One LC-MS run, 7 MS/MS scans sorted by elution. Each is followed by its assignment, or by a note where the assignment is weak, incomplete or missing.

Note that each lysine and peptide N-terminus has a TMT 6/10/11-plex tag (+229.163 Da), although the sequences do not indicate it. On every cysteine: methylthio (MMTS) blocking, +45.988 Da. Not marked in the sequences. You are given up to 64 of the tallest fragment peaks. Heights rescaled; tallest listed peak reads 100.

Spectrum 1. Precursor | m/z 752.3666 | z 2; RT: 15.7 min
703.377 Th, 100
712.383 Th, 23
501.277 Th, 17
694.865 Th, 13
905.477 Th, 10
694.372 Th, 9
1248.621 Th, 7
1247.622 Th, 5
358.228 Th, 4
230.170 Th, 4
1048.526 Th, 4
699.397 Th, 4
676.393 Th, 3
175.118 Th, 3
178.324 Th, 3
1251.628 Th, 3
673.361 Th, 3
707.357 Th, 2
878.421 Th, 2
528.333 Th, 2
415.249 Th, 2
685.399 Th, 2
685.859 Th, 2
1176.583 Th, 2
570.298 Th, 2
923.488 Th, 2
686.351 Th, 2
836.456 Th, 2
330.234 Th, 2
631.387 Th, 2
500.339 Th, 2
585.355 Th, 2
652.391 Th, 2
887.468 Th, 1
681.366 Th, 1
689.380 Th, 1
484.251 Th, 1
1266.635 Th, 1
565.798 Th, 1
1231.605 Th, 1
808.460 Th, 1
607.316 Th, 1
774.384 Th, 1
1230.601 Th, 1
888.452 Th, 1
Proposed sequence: QGLGNHS[Phospho]PGATR, probability 99%
Ion assignments:
  175.12 y(1)+
  501.28 y(5)+
  358.23 b(1)+
  415.25 b(2)+
  528.33 b(3)+
  585.36 b(4)+
  699.40 b(5)+
  836.46 b(6)+
  484.25 y(5)-NH3+
  570.30 y(6)-H3PO4+
  707.36 y(7)-H3PO4+
  878.42 y(9)-H3PO4+
  1048.53 y(11)-H3PO4+
  905.48 b(7)-H3PO4+
  565.80 b(10)-H3PO4++
  330.23 a(1)+
  500.34 a(3)+
  808.46 a(6)+
  703.38 prec-H3PO4++
  230.17 tag ion

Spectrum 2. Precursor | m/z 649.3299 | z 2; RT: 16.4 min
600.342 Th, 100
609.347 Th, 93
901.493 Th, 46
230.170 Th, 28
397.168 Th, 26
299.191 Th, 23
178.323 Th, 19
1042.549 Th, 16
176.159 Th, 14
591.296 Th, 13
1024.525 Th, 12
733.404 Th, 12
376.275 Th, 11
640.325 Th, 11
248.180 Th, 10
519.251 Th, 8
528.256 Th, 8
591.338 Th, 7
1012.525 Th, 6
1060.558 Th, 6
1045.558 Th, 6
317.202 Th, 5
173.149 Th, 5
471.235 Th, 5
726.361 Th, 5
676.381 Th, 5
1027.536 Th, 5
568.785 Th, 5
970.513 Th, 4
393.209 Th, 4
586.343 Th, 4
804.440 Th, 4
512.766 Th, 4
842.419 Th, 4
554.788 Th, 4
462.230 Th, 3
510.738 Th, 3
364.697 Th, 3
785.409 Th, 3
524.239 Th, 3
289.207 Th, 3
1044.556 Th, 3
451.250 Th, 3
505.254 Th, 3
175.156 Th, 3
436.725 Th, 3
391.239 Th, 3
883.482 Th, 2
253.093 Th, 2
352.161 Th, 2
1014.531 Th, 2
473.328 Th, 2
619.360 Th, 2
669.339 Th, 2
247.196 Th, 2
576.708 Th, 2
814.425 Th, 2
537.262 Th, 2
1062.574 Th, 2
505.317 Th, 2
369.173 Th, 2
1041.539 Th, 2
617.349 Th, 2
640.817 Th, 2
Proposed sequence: S[Phospho]PAGGNEK, probability 99%
Ion assignments:
  376.28 y(1)+
  505.32 y(2)+
  619.36 y(3)+
  676.38 y(4)+
  733.40 y(5)+
  804.44 y(6)+
  901.49 y(7)+
  451.25 y(7)++
  397.17 b(1)+
  883.48 y(7)-H2O+
  369.17 a(1)+
  537.26 a(3)+
  600.34 prec-H3PO4++
  640.33 prec-H2O++
  640.82 prec-NH3++
  230.17 tag ion

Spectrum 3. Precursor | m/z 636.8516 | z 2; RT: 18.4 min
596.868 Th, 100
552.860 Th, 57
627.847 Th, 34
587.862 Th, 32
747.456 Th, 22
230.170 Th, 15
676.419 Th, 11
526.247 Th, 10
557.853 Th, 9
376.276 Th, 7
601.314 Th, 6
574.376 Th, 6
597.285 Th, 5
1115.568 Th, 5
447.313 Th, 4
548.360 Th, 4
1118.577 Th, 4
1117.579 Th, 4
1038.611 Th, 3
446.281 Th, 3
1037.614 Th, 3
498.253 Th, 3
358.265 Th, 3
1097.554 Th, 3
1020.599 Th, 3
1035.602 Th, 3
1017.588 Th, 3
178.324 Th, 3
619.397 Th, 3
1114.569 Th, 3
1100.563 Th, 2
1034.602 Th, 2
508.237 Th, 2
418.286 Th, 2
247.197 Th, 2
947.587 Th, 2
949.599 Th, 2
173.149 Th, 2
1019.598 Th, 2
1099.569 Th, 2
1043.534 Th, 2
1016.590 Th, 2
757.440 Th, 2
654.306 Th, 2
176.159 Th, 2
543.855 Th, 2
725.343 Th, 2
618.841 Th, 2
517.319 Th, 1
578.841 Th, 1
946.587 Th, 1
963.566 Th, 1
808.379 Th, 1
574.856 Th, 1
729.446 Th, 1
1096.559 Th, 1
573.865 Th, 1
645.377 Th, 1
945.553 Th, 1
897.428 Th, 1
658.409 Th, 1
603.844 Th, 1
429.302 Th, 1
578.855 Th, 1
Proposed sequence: SS[Phospho]LQTAK, probability 50% / S[Phospho]SLQTAK, probability 45%
Ion assignments (best match):
  376.28 y(1)+
  447.31 y(2)+
  548.36 y(3)+
  676.42 y(4)+
  597.29 b(3)+
  725.34 b(4)+
  897.43 b(6)+
  358.27 y(1)-H2O+
  429.30 y(2)-H2O+
  658.41 y(4)-H2O+
  808.38 b(5)-H2O+
  587.86 prec-H3PO4++
  627.85 prec-H2O++
  230.17 tag ion

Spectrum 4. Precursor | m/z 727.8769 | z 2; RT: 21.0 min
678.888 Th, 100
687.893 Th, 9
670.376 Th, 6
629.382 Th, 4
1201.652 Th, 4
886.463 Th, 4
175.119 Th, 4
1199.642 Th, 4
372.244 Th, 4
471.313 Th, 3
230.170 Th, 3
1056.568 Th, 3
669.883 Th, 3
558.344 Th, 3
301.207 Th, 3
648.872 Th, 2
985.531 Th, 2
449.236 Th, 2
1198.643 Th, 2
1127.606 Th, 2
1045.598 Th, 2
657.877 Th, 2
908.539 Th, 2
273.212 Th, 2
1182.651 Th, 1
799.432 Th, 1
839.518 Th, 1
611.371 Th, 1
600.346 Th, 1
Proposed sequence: AAVSAPLS[Phospho]HHR, probability 99%
Ion assignments:
  175.12 y(1)+
  449.24 y(3)+
  301.21 b(1)+
  372.24 b(2)+
  471.31 b(3)+
  558.34 b(4)+
  629.38 b(5)+
  839.52 b(7)+
  799.43 y(7)-H3PO4+
  886.46 y(8)-H3PO4+
  985.53 y(9)-H3PO4+
  1056.57 y(10)-H3PO4+
  611.37 b(5)-H2O+
  908.54 b(8)-H3PO4+
  1045.60 b(9)-H3PO4+
  1182.65 b(10)-H3PO4+
  273.21 a(1)+
  678.89 prec-H3PO4++
  230.17 tag ion

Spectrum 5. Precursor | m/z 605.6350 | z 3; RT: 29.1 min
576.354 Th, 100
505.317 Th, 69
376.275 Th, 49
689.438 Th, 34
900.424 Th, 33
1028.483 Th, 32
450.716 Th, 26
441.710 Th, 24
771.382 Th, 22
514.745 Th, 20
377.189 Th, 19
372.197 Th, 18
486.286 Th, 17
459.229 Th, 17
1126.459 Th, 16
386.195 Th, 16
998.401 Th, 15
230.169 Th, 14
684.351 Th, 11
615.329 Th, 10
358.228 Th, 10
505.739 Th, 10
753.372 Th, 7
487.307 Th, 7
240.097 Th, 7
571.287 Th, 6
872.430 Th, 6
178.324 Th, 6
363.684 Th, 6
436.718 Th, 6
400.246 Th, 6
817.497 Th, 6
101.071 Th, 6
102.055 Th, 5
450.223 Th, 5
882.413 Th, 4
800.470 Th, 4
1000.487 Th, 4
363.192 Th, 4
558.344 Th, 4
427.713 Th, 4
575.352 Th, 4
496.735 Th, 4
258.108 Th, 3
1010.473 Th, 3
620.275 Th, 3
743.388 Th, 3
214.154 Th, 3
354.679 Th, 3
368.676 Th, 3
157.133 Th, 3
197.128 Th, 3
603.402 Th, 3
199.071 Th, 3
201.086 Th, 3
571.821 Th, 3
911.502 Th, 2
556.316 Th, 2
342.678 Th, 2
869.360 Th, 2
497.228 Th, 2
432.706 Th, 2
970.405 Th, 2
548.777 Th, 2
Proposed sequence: QQES[Phospho]SEQLAEK, probability 98%
Ion assignments:
  376.28 y(1)+
  505.32 y(2)+
  576.35 y(3)+
  689.44 y(4)+
  817.50 y(5)+
  358.23 b(1)+
  486.29 b(2)+
  615.33 b(3)+
  869.36 b(5)+
  998.40 b(6)+
  1126.46 b(7)+
  487.31 y(2)-H2O+
  558.34 y(3)-H2O+
  800.47 y(5)-NH3+
  400.25 y(5)-H2O++
  684.35 b(4)-H3PO4+
  771.38 b(5)-H3PO4+
  900.42 b(6)-H3PO4+
  1028.48 b(7)-H3PO4+
  970.41 a(6)+
  201.09 int AE
  240.10 int QE-H2O
  258.11 int QE
  101.07 imm. Q
  102.06 imm. E
  230.17 tag ion

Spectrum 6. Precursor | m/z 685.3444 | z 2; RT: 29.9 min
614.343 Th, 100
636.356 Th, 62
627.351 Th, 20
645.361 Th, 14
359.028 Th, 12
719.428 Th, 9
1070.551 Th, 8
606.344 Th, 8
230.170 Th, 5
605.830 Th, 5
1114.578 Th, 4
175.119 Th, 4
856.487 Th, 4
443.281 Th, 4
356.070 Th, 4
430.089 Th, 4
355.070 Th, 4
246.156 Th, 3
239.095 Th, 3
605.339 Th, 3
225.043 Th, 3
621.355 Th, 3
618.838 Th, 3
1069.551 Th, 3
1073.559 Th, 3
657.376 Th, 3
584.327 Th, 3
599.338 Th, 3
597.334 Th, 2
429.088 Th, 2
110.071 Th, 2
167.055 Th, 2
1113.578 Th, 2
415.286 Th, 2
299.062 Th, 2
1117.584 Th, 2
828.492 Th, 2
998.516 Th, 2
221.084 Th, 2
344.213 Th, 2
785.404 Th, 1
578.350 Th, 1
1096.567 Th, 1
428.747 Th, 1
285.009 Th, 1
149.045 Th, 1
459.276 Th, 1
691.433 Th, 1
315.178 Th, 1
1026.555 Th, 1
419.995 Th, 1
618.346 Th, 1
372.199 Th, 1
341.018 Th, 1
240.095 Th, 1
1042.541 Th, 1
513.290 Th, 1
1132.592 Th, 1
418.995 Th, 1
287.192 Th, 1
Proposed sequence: GGVYLHTS[Phospho]AR, probability 90% / GGVYLHT[Phospho]SAR, probability 10%
Ion assignments (best match):
  175.12 y(1)+
  246.16 y(2)+
  287.19 b(1)+
  344.21 b(2)+
  443.28 b(3)+
  606.34 b(4)+
  719.43 b(5)+
  856.49 b(6)+
  428.75 b(6)++
  315.18 y(3)-H3PO4+
  1026.56 b(8)-H3PO4+
  415.29 a(3)+
  578.35 a(4)+
  691.43 a(5)+
  828.49 a(6)+
  636.36 prec-H3PO4++
  110.07 imm. H
  230.17 tag ion

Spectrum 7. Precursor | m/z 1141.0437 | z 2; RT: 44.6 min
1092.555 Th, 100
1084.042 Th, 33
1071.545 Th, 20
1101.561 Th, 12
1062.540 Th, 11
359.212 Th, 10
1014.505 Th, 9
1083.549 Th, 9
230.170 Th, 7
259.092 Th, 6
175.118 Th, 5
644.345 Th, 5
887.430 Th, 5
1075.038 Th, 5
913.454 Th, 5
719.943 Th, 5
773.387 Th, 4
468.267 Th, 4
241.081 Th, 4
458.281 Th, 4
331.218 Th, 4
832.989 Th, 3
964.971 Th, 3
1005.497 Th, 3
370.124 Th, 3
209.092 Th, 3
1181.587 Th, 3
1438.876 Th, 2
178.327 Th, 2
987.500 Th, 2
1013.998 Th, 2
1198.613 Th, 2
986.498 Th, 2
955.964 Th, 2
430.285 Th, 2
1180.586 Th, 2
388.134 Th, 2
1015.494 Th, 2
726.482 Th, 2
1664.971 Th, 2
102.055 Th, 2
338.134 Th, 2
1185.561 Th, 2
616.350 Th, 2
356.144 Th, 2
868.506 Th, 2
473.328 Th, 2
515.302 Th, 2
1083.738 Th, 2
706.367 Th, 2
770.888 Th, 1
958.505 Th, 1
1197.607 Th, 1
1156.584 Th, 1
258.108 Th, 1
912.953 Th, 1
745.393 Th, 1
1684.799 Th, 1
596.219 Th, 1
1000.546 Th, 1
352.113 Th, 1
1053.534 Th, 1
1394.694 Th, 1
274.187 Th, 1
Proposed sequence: EVGEENVS[Phospho]EEVFRGHVR, probability 90%
Ion assignments:
  175.12 y(1)+
  274.19 y(2)+
  468.27 y(4)+
  359.21 b(1)+
  458.28 b(2)+
  515.30 b(3)+
  644.35 b(4)+
  773.39 b(5)+
  887.43 b(6)+
  986.50 b(7)+
  1197.61 y(10)-H3PO4+
  912.95 y(16)-H3PO4++
  331.22 a(1)+
  430.29 a(2)+
  616.35 a(4)+
  745.39 a(5)+
  958.51 a(7)+
  102.06 imm. E
  230.17 tag ion
  987.50 b(7)+ iso1

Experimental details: Organism of origin: Mus musculus. The sample: strain: C57BL/6J; material: quadriceps muscle; extract: TiO2 phosphopeptide enrichment (acetyl-lysine flow-through); sex: female; mixed groups: young, aged, aged + Corylin, pooled reference. Digestion protease: trypsin. Acquisition was done on Orbitrap Fusion Lumos.